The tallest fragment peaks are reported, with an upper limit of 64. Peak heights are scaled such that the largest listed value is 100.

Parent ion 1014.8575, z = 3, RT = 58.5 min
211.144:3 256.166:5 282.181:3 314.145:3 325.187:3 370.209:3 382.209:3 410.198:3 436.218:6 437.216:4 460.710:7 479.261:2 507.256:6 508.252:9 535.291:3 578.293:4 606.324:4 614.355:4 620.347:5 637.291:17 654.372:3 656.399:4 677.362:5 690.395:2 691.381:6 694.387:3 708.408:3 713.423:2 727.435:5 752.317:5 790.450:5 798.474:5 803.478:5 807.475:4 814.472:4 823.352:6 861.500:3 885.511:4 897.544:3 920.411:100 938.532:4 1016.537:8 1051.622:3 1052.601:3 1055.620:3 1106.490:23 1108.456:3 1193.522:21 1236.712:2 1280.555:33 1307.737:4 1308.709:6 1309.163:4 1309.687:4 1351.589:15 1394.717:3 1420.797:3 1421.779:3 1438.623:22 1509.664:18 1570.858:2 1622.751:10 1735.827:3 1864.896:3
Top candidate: IAANGPLAVAATKEILASASSWPADEAFDR 0.99
Modifications: none
Elemental formula: C135H212N36O44
Theoretical neutral mass: 3041.5458 Da
Matched intensity: 75%
Cleavages seen: 19 of 29
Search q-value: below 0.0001
Source protein: Enoyl-CoA hydratase (FRAAL3799, Q0RJ70)
Protein's organism: Frankia alni
Identified fragments:
mz,ion
211.144,int(PL)
256.166,b(3)
282.181,int(PLA)
314.145,int(AANG)
370.209,b(4)
382.209,int(NGPL)
410.198,b(5)-NH3
437.216,y(3)
460.710,y(8)(2+)
507.256,b(6)-NH3
508.252,y(4)
620.347,b(7)-NH3
637.291,y(5)
654.372,b(14)(2+)
690.395,b(8)-H2O
691.381,b(8)-NH3
708.408,b(8)
752.317,y(6)
790.450,b(9)-NH3
807.475,b(9)
823.352,y(7)
920.411,y(8)
1106.490,y(9)
1193.522,y(10)
1280.555,y(11)
1307.737,b(14)
1351.589,y(12)
1438.623,y(13)
1509.664,y(14)
1622.751,y(15)
1735.827,y(16)
1864.896,y(17)

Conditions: The sample derives from Frankia alni ACN14a. Sample conditions: strain: ACN14a. The digesting enzyme was trypsin. Mass spectrometer: Q Exactive.